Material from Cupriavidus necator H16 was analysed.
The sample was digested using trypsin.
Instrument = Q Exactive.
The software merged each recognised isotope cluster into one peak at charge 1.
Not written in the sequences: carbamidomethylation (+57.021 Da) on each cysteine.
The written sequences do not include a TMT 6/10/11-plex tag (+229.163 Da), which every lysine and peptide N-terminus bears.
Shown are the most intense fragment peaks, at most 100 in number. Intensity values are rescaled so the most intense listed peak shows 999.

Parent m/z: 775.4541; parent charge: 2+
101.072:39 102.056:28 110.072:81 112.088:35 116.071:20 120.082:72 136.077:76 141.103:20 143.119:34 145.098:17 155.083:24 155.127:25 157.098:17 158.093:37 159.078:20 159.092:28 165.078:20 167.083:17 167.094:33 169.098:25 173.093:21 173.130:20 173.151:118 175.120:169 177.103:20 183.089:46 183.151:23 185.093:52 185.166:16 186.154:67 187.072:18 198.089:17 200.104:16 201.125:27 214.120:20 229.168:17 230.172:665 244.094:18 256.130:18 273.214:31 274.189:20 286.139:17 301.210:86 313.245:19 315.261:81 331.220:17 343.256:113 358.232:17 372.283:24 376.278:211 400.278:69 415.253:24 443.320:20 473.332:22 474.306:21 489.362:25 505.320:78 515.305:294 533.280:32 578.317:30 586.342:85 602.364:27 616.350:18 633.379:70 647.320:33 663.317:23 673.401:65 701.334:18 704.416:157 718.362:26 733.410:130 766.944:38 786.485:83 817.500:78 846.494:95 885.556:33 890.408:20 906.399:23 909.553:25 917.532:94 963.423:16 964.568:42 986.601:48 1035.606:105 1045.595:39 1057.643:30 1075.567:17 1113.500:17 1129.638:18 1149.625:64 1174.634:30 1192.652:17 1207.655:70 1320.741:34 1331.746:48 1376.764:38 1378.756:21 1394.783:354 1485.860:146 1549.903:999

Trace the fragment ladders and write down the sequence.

Precursor neutral mass is 1548.894 Da (m/z 775.4541, charge state 2+).

The y series goes from the C-terminus, and its starting value is water plus a proton (19.018):
y1 376.278: +357.260 = K(+229.16)
y2 505.320: +129.042 = E
y3 633.379: +128.059 = Q
y4 704.416: +71.037 = A
y5 817.500: +113.084 = L/I
y6 964.568: +147.068 = F
y7 1035.606: +71.038 = A
y9 1207.655: +172.049 = a gap that may be D + G (this step gives no order)
Last y ion to MH+: 342.25 = L/I with the terminal +229.16

b-ion series, N-terminus onward, starting at 1.007 (a proton):
b1 343.256: +342.249 = L/I with the terminal +229.16
b2 400.278: +57.022 = G
b3 515.305: +115.027 = D
b4 586.342: +71.037 = A
b5 733.410: +147.068 = F
b6 846.494: +113.084 = L/I
b7 917.532: +71.038 = A
b8 1045.595: +128.063 = Q
b9 1174.634: +129.039 = E
Gap from the last b ion to MH+ - H2O: 357.26 = K(+229.16)

Matched peptide: LGDAFLAQEK. Calculated mass: 1548.892 Da. The steps do not tell L from I, so the letters chosen there are not shown by the ladders.

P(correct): 99%
Explained peaks: p 1549.903, cleaved tag 230.172, b3 515.305, y1 376.278, y4 704.416, b5 733.410, b1 343.256, y7 1035.606, b6 846.494, b7 917.532, b4 586.342, a1 315.261, y5 817.500, y2 505.320, immonium F 120.082, y9 1207.655, y3 633.379, b2 400.278, y6 964.568, b8 1045.595, immonium Q 101.072, p-NH3++ 766.944, b9 1174.634, immonium E 102.056, a2 372.283, y3-NH3 616.350, GDA internal 244.094